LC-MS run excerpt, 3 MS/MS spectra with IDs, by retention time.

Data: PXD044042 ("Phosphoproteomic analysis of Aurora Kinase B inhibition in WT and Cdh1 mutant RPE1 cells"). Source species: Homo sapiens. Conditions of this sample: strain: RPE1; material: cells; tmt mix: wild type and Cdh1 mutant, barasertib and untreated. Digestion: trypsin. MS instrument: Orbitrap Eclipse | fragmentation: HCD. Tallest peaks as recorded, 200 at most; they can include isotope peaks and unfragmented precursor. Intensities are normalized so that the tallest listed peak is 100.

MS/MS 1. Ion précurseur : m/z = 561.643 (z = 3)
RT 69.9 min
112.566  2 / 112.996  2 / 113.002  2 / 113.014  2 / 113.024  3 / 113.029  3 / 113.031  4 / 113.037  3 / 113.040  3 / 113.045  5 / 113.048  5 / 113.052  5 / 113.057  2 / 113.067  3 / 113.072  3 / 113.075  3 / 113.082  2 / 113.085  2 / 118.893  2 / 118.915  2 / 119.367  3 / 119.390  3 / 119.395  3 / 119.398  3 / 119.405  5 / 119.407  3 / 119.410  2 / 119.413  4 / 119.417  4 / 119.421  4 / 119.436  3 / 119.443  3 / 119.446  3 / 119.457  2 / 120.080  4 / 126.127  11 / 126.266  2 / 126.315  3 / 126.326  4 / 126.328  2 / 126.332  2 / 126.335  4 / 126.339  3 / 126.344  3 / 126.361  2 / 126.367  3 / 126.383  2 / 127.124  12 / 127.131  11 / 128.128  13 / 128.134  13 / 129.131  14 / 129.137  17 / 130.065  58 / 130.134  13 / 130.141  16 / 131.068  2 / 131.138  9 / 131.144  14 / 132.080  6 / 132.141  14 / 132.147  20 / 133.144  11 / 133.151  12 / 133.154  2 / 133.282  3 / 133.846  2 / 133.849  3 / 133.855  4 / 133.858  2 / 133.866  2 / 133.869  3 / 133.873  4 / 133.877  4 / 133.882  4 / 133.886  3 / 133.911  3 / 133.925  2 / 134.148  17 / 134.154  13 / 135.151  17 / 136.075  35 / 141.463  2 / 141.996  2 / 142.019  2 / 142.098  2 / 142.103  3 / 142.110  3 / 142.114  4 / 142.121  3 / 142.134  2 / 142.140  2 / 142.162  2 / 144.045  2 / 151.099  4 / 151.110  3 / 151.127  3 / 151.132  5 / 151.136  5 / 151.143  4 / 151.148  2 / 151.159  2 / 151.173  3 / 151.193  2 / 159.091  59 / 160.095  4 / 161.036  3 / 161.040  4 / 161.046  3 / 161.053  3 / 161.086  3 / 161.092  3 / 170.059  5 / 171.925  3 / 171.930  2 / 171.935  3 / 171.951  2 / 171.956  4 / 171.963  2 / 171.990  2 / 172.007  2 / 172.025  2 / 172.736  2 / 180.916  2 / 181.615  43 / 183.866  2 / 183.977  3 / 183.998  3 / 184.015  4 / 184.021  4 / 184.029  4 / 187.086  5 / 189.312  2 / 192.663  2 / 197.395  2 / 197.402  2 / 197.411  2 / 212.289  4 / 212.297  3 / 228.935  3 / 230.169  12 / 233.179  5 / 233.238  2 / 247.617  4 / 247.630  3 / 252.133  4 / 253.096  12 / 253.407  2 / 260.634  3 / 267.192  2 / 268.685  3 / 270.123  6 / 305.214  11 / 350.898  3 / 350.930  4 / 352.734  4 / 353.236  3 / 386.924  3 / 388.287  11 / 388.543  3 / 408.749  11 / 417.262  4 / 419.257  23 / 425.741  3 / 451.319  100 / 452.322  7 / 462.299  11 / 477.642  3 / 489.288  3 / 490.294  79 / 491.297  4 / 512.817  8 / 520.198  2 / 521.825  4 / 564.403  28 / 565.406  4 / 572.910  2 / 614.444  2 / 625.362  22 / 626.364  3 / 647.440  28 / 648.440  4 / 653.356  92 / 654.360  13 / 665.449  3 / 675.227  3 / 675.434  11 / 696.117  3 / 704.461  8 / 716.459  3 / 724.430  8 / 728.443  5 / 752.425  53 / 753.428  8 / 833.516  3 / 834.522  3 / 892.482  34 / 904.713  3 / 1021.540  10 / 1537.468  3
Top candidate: (+304.21)-NAYVWT(+79.97)LK(+304.21)
Conf.: very strong
Peak annotations: 451.319 y1, 653.356 b3, 490.294 b2, 159.091 imm W, 752.425 b4, 136.075 imm Y, 564.403 y2, 647.440 y3-H3PO4, 419.257 b1, 625.362 a3, 132.147 tag reporter, 129.137 tag reporter, 134.148 tag reporter, 135.151 tag reporter, 130.141 tag reporter, 131.144 tag reporter, 132.141 tag reporter, 129.131 tag reporter, 654.360 b3 M+1, 128.128 tag reporter, 128.134 tag reporter, 134.154 tag reporter, 130.134 tag reporter, 127.124 tag reporter, 133.151 tag reporter, 127.131 tag reporter, 126.127 tag reporter, 462.299 a2, 133.144 tag reporter, 305.214 whole tag, 1021.540 b6-H3PO4, 131.138 tag reporter, 724.430 a4, 753.428 b4 M+1, 452.322 y1 M+1, 491.297 b2 M+1, 565.406 y2 M+1, 160.095 imm W M+1, 648.440 y3-H3PO4 M+1, 417.262 y4-H3PO4²⁺, 626.364 a3 M+1, 833.516 y4-H3PO4, 133.154 tag reporter

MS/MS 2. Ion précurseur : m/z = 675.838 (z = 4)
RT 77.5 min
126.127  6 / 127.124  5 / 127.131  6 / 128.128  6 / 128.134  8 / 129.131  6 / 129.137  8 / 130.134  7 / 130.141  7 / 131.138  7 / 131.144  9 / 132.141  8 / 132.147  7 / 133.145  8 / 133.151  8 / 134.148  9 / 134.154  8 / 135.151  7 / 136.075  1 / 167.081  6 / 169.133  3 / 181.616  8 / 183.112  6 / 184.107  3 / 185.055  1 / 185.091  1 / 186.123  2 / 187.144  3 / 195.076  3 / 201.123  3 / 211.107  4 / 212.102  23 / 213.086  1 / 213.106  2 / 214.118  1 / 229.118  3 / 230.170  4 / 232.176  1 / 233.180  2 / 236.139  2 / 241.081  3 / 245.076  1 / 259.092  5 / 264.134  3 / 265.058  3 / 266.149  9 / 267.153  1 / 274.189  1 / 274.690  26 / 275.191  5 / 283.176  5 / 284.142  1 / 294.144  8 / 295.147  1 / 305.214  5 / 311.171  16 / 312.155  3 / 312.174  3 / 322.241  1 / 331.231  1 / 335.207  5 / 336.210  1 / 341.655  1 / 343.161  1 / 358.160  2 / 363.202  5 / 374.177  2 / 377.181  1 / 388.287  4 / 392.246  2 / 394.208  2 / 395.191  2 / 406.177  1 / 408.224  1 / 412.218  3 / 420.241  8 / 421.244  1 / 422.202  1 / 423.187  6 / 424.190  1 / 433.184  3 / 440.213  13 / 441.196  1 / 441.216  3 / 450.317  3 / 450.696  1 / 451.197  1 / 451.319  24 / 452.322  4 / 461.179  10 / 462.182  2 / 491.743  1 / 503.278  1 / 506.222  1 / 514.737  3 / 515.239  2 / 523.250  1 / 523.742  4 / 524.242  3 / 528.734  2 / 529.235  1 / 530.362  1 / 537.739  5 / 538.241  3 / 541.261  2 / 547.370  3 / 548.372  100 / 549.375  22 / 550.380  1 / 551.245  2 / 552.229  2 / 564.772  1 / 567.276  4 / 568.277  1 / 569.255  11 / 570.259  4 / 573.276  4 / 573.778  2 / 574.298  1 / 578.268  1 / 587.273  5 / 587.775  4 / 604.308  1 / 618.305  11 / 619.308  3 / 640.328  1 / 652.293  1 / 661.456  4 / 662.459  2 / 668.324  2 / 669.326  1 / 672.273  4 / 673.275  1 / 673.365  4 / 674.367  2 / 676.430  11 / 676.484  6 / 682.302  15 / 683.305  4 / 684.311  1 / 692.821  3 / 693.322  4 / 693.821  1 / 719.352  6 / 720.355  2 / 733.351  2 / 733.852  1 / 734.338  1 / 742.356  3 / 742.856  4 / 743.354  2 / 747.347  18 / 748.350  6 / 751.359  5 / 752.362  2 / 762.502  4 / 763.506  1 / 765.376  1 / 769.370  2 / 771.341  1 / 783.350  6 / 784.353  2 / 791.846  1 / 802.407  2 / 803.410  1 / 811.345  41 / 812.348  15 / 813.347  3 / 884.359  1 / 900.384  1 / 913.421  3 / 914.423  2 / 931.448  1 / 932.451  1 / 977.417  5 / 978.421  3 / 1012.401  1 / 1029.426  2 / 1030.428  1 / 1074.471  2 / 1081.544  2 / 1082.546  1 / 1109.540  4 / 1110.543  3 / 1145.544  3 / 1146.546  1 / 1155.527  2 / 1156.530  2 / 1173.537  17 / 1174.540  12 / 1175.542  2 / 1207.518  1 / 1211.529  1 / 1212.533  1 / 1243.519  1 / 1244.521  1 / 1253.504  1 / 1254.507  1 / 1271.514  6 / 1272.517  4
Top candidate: (+304.21)-DM(+15.99)DEPS(+79.97)PVPNVEEVTLPK(+304.21)
Conf.: very strong
Peak annotations: 548.372 y2, 811.345 b4, 274.690 y2²⁺, 451.319 y1, 212.102 internal PN, 549.375 y2 M+1, 747.347 b4-CH4SO, 1173.537 b8-H3PO4, 311.171 internal VPN, 682.302 b3, 812.348 b4 M+1, 440.213 internal PNVE, 1174.540 b8-H3PO4 M+1, 569.255 internal PNVEE, 618.305 b3-CH4SO, 461.179 internal PS(+79.97)PV, 134.148 tag reporter, 131.144 tag reporter, 133.145 tag reporter, 133.151 tag reporter, 420.241 b1, 132.141 tag reporter, 134.154 tag reporter, 129.137 tag reporter, 128.134 tag reporter, 132.147 tag reporter, 135.151 tag reporter, 131.138 tag reporter, 130.134 tag reporter, 130.141 tag reporter, 783.350 a4, 129.131 tag reporter, 127.131 tag reporter, 748.350 b4-CH4SO M+1, 183.112 internal VT-H2O, 1271.514 b8, 126.127 tag reporter, 128.128 tag reporter, 977.417 b6-H3PO4, 305.214 whole tag, 275.191 y2²⁺ M+1, 259.092 internal EE, 127.124 tag reporter, 452.322 y1 M+1, 683.305 b3 M+1, 672.273 internal PS(+79.97)PVPN, 661.456 y3, 211.107 internal VE-H2O, 1272.517 b8 M+1, 762.502 y4, 570.259 internal PNVEE M+1, 567.276 b2, 978.421 b6-H3PO4 M+1, 312.174 internal VPN M+1, 441.216 internal PNVE M+1, 241.081 internal EE-H2O, 201.123 internal VT, 265.058 internal PS(+79.97), 619.308 b3-CH4SO M+1, 184.107 internal PN-CO, 229.118 internal VE, 813.347 b4 M+2, 358.160 internal VEE, 668.324 internal PNVEEV, 213.106 internal PN M+1, 462.182 internal PS(+79.97)PV M+1, 784.353 a4 M+1, 1175.542 b8-H3PO4 M+2, 186.123 internal NV-CO, 662.459 y3 M+1, 392.246 a1, 1074.471 b7-H3PO4, 1243.519 a8, 669.326 internal PNVEEV M+1, 673.275 internal PS(+79.97)PVPN M+1, 763.506 y4 M+1, 421.244 b1 M+1, 1207.518 b8-CH4SO, 550.380 y2 M+2, 503.278 b2-CH4SO, 331.231 y3²⁺, 245.076 internal DE, 1254.507 b8-H2O M+1, 684.311 b3 M+2, 530.362 y2-H2O, 1244.521 a8 M+1, 343.161 internal NVE, 214.118 internal NV, 568.277 b2 M+1, 408.224 internal PVPN, 1253.504 b8-H2O

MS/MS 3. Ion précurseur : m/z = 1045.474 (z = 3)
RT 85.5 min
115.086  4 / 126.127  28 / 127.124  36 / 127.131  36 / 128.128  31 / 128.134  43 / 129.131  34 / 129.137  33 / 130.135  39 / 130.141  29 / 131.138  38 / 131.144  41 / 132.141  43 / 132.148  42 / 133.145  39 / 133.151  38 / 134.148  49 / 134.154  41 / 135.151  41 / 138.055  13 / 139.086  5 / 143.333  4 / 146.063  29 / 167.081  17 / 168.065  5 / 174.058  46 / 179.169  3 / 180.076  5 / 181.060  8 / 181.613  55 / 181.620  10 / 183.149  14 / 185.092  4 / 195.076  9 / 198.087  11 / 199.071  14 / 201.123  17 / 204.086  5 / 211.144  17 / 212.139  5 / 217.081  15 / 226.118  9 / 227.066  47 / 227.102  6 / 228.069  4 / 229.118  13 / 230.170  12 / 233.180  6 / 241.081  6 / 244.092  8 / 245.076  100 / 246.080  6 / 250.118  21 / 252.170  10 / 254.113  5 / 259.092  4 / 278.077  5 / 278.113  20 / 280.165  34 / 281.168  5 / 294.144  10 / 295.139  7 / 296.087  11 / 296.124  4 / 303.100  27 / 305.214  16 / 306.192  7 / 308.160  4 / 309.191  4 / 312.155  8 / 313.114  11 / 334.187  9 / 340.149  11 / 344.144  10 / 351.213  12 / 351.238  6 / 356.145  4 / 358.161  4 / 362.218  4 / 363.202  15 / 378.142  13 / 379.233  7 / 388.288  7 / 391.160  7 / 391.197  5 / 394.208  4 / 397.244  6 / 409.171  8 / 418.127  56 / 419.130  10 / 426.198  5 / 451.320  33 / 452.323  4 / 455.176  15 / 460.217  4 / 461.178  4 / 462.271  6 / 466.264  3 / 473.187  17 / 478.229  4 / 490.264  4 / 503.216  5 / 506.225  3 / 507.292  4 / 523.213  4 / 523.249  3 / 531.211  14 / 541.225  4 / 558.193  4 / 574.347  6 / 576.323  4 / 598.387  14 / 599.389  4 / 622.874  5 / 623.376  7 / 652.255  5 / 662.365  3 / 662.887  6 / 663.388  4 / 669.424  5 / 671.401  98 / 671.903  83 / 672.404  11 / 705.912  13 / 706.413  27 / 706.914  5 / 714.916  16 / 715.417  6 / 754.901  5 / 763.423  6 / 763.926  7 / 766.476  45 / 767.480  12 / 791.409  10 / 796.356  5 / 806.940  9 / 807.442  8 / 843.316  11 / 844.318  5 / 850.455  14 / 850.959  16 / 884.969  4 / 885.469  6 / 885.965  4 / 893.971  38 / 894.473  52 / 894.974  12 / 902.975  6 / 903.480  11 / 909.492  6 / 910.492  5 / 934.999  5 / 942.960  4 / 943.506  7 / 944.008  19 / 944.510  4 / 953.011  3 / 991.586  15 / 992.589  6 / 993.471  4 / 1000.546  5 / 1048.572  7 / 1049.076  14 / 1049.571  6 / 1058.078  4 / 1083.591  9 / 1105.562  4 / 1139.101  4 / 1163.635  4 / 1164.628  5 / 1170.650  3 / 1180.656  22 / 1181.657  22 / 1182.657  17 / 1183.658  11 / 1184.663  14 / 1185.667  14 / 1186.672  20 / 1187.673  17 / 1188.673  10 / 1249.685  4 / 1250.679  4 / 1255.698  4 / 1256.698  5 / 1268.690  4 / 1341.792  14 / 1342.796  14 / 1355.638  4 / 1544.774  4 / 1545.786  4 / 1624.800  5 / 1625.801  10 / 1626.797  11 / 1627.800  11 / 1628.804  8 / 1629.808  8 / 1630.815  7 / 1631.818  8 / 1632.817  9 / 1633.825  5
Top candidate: (+42.01)-MEDLDQS(+79.97)PLVSSSDS(+79.97)PPRPQPAFK(+304.21)
Conf.: very strong
Peak annotations: 671.401 y9²⁺, 671.903 y9²⁺ M+1, 418.127 b3, 894.473 y14-H3PO4²⁺ M+1, 134.148 tag reporter, 174.058 b1, 766.476 y4, 128.134 tag reporter, 132.141 tag reporter, 132.148 tag reporter, 135.151 tag reporter, 134.154 tag reporter, 131.144 tag reporter, 133.145 tag reporter, 130.135 tag reporter, 131.138 tag reporter, 893.971 y14-H3PO4²⁺, 133.151 tag reporter, 127.131 tag reporter, 127.124 tag reporter, 129.131 tag reporter, 129.137 tag reporter, 451.320 y1, 128.128 tag reporter, 146.063 a1, 130.141 tag reporter, 126.127 tag reporter, 303.100 b2, 473.187 internal EDLD, 305.214 whole tag, 850.959 y13-H3PO4²⁺ M+1, 991.586 y6, 531.211 b4, 1341.792 y9, 850.455 y13-H3PO4²⁺, 598.387 y2, 1049.076 y17-H3PO4²⁺ M+1, 1342.796 y9 M+1, 705.912 y10-H3PO4²⁺, 378.142 internal S(+79.97)PL, 894.974 y14-H3PO4²⁺ M+2, 351.213 internal PPR, 767.480 y4 M+1, 340.149 internal EDL-H2O, 843.316 b7-H3PO4, 672.404 y9²⁺ M+2, 344.144 internal DLD, 419.130 b3 M+1, 806.940 y12-H3PO4²⁺, 807.442 y12-H3PO4²⁺ M+1, 943.506 y15-H3PO4²⁺, 1048.572 y17-H3PO4²⁺, 763.926 y11-H3PO4²⁺ M+1, 623.376 y8²⁺ M+1, 763.423 y11-H3PO4²⁺, 1049.571 y17-H3PO4²⁺ M+2, 662.887 y9-NH3²⁺, 397.244 internal PLVS, 992.589 y6 M+1, 574.347 y7²⁺, 754.901 y10²⁺, 503.216 a4, 669.424 y3, 622.874 y8²⁺, 844.318 b7-H3PO4 M+1, 452.323 y1 M+1, 663.388 y9-NH3²⁺ M+1, 358.161 internal EDL, 394.208 internal PQPA, 576.323 internal PPRPQ, 942.960 y14²⁺, 599.389 y2 M+1